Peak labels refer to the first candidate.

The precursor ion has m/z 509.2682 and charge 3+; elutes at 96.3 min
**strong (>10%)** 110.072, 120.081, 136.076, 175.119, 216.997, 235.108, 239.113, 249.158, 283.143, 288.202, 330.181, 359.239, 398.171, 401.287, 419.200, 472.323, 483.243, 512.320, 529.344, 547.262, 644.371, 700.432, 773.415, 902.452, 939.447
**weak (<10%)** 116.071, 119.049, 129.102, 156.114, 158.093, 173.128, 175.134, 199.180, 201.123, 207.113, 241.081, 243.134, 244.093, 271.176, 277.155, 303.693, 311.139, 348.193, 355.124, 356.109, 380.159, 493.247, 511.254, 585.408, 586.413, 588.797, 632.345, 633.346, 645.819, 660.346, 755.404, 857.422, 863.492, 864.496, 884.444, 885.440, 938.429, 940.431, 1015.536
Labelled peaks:
175.119,y(1)
288.202,y(2)
401.287,y(3)
529.344,y(4)
644.371,y(5)
773.415,y(6)
902.452,y(7)
1015.536,y(8)
201.123,b(2)
348.193,b(3)
511.254,b(4)
158.093,y(1)-NH3
271.176,y(2)-NH3
512.320,y(4)-NH3
755.404,y(6)-H2O
884.444,y(7)-H2O
330.181,b(3)-H2O
493.247,b(4)-H2O
173.128,a(2)
207.113,int(SF-CO)
235.108,int(SF)
243.134,int(LE)
244.093,int(DQ)
249.158,int(YL-CO)
277.155,int(YL)
283.143,int(FY-CO)
311.139,int(FY)
380.159,int(SFY-H2O)
398.171,int(SFY)
120.081,immonium F
136.076,immonium Y
885.440,y(7)-H2O isotope
Matches:
#1 ISFYLEEDQLLR: high, 99%
Monoisotopic mass: 1524.7824 Da
Error: +0.2 ppm
Intensity explained: 69%
Cleavages seen: 10 of 11
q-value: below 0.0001
Taxon: Streptococcus mutans
Another precursor seems to contribute: RFDQIYDLIAIR (3+, m/z 508.28): y(3) 359.239, b(3) 419.200, y(4) 472.323, b(4) 547.262, y(5) 585.408, b(5) 660.346, y(6) 700.432, y(7) 863.492, b(7) 938.429

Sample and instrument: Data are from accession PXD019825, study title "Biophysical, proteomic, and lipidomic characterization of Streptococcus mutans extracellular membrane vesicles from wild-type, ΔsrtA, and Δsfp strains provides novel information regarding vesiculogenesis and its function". The sample was taken from Streptococcus mutans serotype C. The sample: material: cytoplasmic membrane; medium: Terleckyj defined medium; genotype: srtA deletion. The peptides come from proteins digested with trypsin. Acquisition instrument: Q Exactive HF.